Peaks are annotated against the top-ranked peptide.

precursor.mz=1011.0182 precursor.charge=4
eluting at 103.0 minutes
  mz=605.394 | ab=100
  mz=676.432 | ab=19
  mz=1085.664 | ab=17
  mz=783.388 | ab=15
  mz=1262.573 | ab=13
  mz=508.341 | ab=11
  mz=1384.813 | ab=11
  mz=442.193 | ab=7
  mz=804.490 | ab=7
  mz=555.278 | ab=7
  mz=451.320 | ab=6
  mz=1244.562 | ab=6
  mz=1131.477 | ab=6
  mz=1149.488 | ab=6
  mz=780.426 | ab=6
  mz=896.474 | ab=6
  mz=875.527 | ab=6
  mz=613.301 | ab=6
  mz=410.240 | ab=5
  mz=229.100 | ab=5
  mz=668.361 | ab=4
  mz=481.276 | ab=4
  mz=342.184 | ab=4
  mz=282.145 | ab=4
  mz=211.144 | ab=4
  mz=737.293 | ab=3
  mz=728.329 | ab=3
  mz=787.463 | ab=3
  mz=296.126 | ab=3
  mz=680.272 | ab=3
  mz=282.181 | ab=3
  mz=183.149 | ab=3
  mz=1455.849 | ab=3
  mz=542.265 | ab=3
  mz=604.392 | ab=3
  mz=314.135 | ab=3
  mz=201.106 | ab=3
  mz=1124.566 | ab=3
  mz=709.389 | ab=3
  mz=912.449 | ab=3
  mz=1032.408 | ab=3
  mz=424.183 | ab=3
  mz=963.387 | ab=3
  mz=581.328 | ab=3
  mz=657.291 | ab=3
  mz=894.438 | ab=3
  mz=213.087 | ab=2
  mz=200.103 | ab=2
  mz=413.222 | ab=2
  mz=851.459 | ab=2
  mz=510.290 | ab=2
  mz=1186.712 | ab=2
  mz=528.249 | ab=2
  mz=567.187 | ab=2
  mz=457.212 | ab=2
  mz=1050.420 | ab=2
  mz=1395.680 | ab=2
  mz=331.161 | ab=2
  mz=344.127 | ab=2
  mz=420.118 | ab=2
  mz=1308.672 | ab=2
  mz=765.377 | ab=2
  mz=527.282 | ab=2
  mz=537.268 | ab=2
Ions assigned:
ion	m/z
y1	451.320
y2	508.341
y3	605.394
y4	676.432
y5	804.490
y6	875.527
y8	1085.664
y9	1186.712
y11	1384.813
y12	1455.849
b5	567.187
b6	680.272
b7	737.293
b9	963.387
b10	1050.420
b11	1149.488
b12	1262.573
y5-17	787.463
b10-18	1032.408
b11-18	1131.477
b12-18	1244.562
int. LP-28	183.149
int. AQ	200.103
int. PM-28	201.106
int. LP	211.144
int. PD	213.087
int. PM	229.100
int. PLA	282.181
int. PES-18	296.126
int. PES	314.135
int. PML	342.184
int. DPM	344.127
int. PLAQ	410.240
int. PMLA	413.222
int. C[+57.0215]SGD	420.118
int. PDTQ	442.193
int. LDPM	457.212
int. PLAQA	481.276
int. PTTPL	510.290
int. PMLAE	542.265
int. PDTQL	555.278
int. PTTPLA	581.328
int. PMLAEA	613.301
int. PDTQLL	668.361
Putative peptide: FC[+57.0215]SGDLGPESVLPDTQLLDPMLAEAPTTPLAQAPGK[+304.2071]
Reliability: 90%
Lower-ranked matches: none
Elemental formula: C172[13C]7H287N41[15N]2O58S2
Theoretical neutral mass: 4040.0447 Da
Cleavages seen: 17 of 35
Source protein: Long-chain fatty acid transport protein 1 (Slc27a1, P97849)
Taxon: Rattus norvegicus
Measured neutral mass: 4040.044 Da

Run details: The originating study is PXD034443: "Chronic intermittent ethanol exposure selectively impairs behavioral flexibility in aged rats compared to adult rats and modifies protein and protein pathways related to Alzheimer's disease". The biological source of the sample is Rattus norvegicus. Sample conditions: material: hippocampus; time: young adult (8 weeks old at start); tmt mix: ethanol gavage and water gavage rats; fraction: 19. Digested with trypsin. MS instrument: Q Exactive HF.